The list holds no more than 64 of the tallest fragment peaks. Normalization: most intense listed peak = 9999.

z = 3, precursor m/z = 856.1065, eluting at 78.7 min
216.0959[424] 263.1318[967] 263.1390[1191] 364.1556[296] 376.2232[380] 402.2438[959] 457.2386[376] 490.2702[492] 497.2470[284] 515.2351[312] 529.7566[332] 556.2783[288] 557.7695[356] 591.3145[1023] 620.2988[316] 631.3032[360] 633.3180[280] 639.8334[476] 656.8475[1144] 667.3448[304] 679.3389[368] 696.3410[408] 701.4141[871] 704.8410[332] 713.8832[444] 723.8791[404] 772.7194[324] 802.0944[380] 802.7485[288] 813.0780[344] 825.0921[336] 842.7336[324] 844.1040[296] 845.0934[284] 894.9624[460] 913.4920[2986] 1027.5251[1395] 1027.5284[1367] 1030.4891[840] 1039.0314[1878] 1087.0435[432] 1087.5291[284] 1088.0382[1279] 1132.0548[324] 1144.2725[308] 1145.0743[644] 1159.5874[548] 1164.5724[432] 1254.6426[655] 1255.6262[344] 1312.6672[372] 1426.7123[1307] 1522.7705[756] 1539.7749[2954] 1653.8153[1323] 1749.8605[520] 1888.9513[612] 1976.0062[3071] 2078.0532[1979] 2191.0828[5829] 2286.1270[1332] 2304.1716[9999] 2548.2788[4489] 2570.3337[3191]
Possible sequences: unassigned
Neutral mass: 2565.298 Da

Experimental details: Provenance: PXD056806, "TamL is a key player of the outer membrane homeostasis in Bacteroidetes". This one is from Flavobacterium johnsoniae. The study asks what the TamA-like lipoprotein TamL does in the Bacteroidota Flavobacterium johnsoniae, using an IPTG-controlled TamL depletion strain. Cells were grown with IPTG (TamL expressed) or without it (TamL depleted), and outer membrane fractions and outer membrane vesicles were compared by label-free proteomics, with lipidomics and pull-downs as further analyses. Conditions of this sample: medium: CYE medium. enzyme=trypsin. Instrument = timsTOF Pro.